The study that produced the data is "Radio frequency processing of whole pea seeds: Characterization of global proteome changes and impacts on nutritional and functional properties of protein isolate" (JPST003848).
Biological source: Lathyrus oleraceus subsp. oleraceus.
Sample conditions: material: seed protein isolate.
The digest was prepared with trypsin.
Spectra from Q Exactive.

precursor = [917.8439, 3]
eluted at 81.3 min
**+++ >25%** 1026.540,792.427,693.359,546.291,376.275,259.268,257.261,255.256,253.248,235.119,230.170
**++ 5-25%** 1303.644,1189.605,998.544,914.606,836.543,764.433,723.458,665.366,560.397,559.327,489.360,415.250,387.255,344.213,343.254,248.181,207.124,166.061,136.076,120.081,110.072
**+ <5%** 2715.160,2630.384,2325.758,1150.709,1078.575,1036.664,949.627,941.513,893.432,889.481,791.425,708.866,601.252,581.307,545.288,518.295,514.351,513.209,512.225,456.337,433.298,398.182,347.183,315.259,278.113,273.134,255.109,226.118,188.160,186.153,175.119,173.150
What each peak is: imm H (110.072); imm F (120.081); imm Y (136.076); PH-CO internal (207.124); intact tag (230.170); PH internal (235.119); YN internal (278.113); b1 (344.213); y1 (376.275); a2 (387.255); PHY internal (398.182); b2 (415.250); y2 (489.360); PHYN internal (512.225); a3 (518.295); b3 (546.291); y3 (560.397); a4 (665.366); b4 (693.359); b10++ (708.866); y4 (723.458); a5 (764.433); b5 (792.427); y5 (836.543); b6 (889.481); b14-NH3++ (893.432); y6 (949.627); a7 (998.544); b7 (1026.540); y7 (1036.664); y8 (1150.709); b8 (1189.605); b9 (1303.644)
Best hit: [TMT6plex]-NAMFVPHYNLNANSIIYALK[TMT6plex] [0.99]
PTMs: a TMT 6/10/11-plex tag on the N-terminus and a TMT 6/10/11-plex tag on K20
Chemical formula: C122[13C]8H201N29[15N]2O32S
Matched intensity: 66%
Backbone bonds with an ion: 18 of 19
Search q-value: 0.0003